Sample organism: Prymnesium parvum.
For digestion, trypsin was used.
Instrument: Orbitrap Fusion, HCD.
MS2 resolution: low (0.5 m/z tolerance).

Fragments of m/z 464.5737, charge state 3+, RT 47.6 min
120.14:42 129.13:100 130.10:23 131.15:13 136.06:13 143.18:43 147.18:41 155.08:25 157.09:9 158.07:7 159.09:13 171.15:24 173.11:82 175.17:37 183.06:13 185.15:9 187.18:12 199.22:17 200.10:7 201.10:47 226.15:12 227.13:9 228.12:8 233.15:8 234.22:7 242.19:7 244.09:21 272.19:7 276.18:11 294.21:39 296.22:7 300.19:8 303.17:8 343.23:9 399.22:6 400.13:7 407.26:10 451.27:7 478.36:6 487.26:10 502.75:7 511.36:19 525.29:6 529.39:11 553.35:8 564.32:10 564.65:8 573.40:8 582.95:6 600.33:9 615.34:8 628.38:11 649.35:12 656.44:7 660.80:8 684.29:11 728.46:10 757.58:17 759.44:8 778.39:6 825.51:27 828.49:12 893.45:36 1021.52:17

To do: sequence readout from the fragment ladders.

The precursor ion at m/z 464.5737 carries charge 3+, so its neutral mass is 1390.699 Da.

The y ions, taken from the C-terminus, build up from water plus a proton (19.018):
y1 147.18: +128.16 = K/Q
y2 294.21: +147.03 = F
y3 407.26: +113.05 = L/I
y4 478.36: +71.10 = A
y6 649.35: +170.99 = possibly G + N
y7 778.39: +129.04 = E
y8 893.45: +115.06 = D
y9 1021.52: +128.07 = K/Q
Gap from the last y ion to MH+: 370.19 = a gap that this step does not resolve

b-ion series, N-terminus onward, starting at 1.007 (a proton):
b2 201.10: +200.09 = possibly A + E, or L/I + S, or T + V
b3 272.19: +71.09 = A

Between the cleavages of b 272.19 and y 1021.52, by the precursor mass: 99.00 = V

Sequence with mass gaps: <200.09>AV(K/Q)DE<170.99>ALF(K/Q). Leu and Ile weigh the same, so both are written L.

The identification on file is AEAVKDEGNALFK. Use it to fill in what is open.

Gap 200.09 -> AE (200.080)
Gap 170.99 -> GN (171.064)
Calculated mass 1390.709 Da; observed 1390.699 Da.

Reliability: 99%
Annotated peaks: 120.14 is imm. F, 129.13 is y1-H2O, 147.18 is y1, 173.11 is a2, 183.06 is b2-H2O, 201.10 is b2, 244.09 is a3, 272.19 is b3, 276.18 is y2-H2O, 294.21 is y2, 343.23 is a4, 407.26 is y3, 478.36 is y4, 511.36 is y9++, 649.35 is y6, 660.80 is y12++, 778.39 is y7, 893.45 is y8, 1021.52 is y9